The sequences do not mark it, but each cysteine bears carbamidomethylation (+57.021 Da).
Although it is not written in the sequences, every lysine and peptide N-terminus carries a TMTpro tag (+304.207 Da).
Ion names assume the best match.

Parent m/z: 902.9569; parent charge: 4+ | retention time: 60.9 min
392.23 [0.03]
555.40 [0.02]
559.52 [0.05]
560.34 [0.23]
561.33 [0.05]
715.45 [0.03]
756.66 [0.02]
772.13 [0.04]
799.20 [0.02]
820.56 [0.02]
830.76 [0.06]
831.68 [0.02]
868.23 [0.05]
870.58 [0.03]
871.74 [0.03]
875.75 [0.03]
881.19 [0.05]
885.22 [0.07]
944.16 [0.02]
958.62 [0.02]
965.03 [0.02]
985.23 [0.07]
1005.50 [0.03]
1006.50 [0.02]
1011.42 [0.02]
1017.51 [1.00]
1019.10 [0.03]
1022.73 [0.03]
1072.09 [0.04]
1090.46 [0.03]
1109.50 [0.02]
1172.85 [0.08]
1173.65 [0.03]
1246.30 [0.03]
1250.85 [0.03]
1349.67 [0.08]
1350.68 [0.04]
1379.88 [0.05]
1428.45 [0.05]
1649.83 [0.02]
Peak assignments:
* 1109.50 = y11
* 1172.85 = y24(2+)
* 1246.30 = y25(2+)
* 1379.88 = y28(2+)
* 1428.45 = y29(2+)
* 1017.51 = y31(3+)
* 392.23 = b1
* 560.34 = b3
* 944.16 = b16(2+)
* 1250.85 = b23(2+)
* 561.33 = b3 isotope
Top candidate: SPAPPPPAVFPAARPEPGDGLSSPAGGSYETGDR [0.90]
Mods: only the fixed ones
Elemental formula: C153[13C]7H243N41[15N]2O52
Theoretical neutral mass: 3607.7868 Da
Bond coverage: 8 of 33
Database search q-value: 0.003
Protein: Myocyte-specific enhancer factor 2D (MEF2D, Q14814)
Location: 450-483
Taxon: Homo sapiens
Order taken from the database: P2-A3, P7-V9, P11-E16, P17-S23, P24-R34

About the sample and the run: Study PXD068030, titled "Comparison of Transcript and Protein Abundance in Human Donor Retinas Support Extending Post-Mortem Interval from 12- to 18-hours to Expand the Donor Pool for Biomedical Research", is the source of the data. Derived from Homo sapiens. The study tested whether extending the post-mortem interval from 12 to 18 hours changes transcript and protein abundance in human donor retinas. Paired eyes from 7 donors were used: the right eye retina was preserved at 12 hours and the left eye at 18 hours. Proteins were measured by TMTpro 16-plex quantitative proteomics, with all samples in one multiplex split into high-pH fractions. The sample: material: retina (macular punch inferior to fovea); mixed in multiplex: post-mortem interval 12 h and 18 h, 7 donors; fraction: high pH fraction 21% acetonitrile. The protease used was trypsin. Instrument: Orbitrap Eclipse, CID. Expect fragment mass errors of up to 0.5 m/z.